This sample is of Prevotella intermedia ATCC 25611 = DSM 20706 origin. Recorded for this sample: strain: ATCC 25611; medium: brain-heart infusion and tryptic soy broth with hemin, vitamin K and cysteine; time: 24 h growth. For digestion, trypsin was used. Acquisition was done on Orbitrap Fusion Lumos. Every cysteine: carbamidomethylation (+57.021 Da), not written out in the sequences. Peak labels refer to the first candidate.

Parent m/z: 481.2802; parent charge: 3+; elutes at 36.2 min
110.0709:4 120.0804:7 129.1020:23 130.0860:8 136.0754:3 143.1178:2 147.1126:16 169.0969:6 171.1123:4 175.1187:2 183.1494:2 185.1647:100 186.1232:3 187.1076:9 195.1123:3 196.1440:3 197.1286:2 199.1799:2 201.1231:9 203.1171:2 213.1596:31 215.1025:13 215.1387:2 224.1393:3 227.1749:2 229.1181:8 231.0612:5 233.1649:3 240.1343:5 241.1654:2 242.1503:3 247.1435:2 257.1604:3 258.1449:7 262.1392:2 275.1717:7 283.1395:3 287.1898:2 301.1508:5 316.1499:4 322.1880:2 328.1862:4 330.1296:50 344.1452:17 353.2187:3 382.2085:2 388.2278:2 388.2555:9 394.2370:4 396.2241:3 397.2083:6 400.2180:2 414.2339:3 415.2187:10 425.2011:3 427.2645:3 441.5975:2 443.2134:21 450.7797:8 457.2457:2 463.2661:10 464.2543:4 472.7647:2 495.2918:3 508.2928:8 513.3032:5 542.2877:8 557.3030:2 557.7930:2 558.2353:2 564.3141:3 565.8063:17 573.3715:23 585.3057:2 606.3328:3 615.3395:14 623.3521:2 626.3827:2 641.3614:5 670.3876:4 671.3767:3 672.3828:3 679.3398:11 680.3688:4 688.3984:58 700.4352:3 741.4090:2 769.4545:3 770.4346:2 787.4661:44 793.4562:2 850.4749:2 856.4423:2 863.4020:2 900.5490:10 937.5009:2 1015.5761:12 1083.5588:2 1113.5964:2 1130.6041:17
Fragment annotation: 185.1647 = a2+ | 688.3984 = y6+ | 330.1296 = internal VDD | 787.4661 = y7+ | 213.1596 = b2+ | 129.1020 = y1-H2O+ | 573.3715 = y5+ | 443.2134 = internal IVDD | 1130.6041 = y10+ | 344.1452 = internal DDL | 565.8063 = y10++ | 147.1126 = y1+ | 615.3395 = y11++ | 215.1025 = internal VD | 1015.5761 = y9+ | 900.5490 = y8+ | 187.1076 = internal VD-CO | 201.1231 = internal DL-CO | 388.2555 = y3+ | 450.7797 = y8++ | 508.2928 = y9++ | 130.0860 = y1-NH3+ | 229.1181 = internal DL | 258.1449 = y2-NH3+ | 275.1717 = y2+ | 301.1508 = internal DGK | 231.0612 = internal DD | 328.1862 = internal IVD | 670.3876 = y6-H2O+ | 394.2370 = y7++ | 414.2339 = internal DGKL | 257.1604 = y2-H2O+ | 606.3328 = y11-H2O++ | 671.3767 = y6-NH3+ | 242.1503 = internal LQ | 769.4545 = y7-H2O+ | 186.1232 = internal GK | 427.2645 = internal GKLQ | 287.1898 = y5++ | 770.4346 = y7-NH3+ | 400.2180 = internal VDGK
Possible sequences:
* VIVDDLVDGKLQK 0.99
Mods: none
Monoisotopic mass: 1440.8188 Da
Backbone bonds with an ion: 10 of 12
Source protein: DNA-directed RNA polymerase subunit beta' (rpoC, A0AAD1F7Z9)
Protein positions: 573-585
Observed mass: 1440.819 Da
Order taken from the database: V1-I2, G9-K10